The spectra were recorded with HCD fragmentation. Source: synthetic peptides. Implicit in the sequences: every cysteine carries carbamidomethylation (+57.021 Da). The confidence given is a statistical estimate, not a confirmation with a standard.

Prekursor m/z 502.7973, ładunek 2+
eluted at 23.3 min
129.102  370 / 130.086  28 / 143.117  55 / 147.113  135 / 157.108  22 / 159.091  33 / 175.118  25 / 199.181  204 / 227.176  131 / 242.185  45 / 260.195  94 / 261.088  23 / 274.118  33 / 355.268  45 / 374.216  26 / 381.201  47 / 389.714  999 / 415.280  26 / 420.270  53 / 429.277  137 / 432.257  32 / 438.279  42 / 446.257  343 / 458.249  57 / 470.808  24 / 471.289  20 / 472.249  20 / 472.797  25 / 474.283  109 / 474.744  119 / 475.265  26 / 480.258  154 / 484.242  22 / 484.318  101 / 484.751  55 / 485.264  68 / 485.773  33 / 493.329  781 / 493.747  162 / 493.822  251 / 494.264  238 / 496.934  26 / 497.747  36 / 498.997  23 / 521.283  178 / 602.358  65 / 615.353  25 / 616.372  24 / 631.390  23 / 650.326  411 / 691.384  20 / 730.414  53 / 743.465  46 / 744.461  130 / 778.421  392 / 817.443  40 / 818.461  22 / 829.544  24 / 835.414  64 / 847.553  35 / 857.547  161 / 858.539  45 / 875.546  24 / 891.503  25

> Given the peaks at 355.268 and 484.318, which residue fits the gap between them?
gap=129.050; residue=glutamate (E); residue mass=129.043

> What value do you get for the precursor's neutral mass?
Subtract 1.00728 from the m/z and multiply the result by 2: 1003.580 Da.

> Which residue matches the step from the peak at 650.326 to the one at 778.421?
Observed difference: 128.095. Matching residue: lysine (K). Residue mass: 128.095.

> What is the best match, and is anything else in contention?
1. LLKEFQAR (confidence 0.99)

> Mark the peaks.
* 175.12 = y1
* 374.22 = y3
* 521.28 = y4
* 650.33 = y5
* 778.42 = y6
* 389.71 = y6++
* 891.50 = y7
* 446.26 = y7++
* 227.18 = b2
* 355.27 = b3
* 484.32 = b4
* 631.39 = b5
* 157.11 = y1-H2O
* 381.20 = y6-NH3++
* 199.18 = a2
* 242.19 = internal-LK

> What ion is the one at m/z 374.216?
That peak, m/z 374.216, is y3: the last 3 residues (QAR), charge 1+.